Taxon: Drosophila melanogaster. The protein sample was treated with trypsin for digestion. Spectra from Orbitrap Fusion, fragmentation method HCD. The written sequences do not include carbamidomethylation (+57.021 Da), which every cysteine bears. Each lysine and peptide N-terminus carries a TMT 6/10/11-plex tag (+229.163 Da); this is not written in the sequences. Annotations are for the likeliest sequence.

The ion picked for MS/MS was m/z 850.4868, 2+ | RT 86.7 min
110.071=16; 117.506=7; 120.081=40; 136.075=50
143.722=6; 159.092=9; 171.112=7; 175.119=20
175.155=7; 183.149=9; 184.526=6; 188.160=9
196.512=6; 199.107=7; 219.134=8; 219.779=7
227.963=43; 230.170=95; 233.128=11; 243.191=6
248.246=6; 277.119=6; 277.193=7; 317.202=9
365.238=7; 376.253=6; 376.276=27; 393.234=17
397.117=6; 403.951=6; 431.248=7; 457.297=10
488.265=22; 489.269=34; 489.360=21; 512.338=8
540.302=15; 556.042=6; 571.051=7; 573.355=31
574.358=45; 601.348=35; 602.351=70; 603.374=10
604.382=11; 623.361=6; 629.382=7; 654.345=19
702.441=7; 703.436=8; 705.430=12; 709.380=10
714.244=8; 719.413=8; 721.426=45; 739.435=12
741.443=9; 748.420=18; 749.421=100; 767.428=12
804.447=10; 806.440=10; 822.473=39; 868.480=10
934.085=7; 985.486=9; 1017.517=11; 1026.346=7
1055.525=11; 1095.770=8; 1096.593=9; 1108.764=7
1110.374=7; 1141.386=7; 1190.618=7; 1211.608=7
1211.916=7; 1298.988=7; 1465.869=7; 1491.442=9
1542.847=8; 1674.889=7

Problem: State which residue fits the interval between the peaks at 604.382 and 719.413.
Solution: The observed gap, 115.031, agrees with the residue mass of aspartate (D), 115.027.

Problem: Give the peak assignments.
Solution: {"y1": 376.276, "y2": 489.360, "y3": 604.382, "y4": 719.413, "b1": 393.234, "b2": 540.302, "b3": 654.345, "b4": 767.428, "b5": 868.480, "b7": 1096.593, "b8": 1211.608, "b4-H2O": 749.421, "a1": 365.238, "a4": 739.435, "imm(F)": 120.081, "imm(Y)": 136.075, "whole tag": 230.170}

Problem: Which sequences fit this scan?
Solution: YFNITIDDLK
Confidence: 99%
Other contenders: none close

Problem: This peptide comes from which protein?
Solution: LD20239p (Rcd6, Q7JR73), residues 316 to 325.

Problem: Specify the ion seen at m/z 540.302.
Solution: The peak at m/z 540.302 is assigned to b2, which represents the first 2 residues (YF), charge 1+.

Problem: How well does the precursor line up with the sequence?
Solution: The error is -0.5 ppm relative to the theoretical m/z of 850.4872.

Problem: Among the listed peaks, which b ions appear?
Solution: b1, b2, b3, b4, b5, b7 and b8.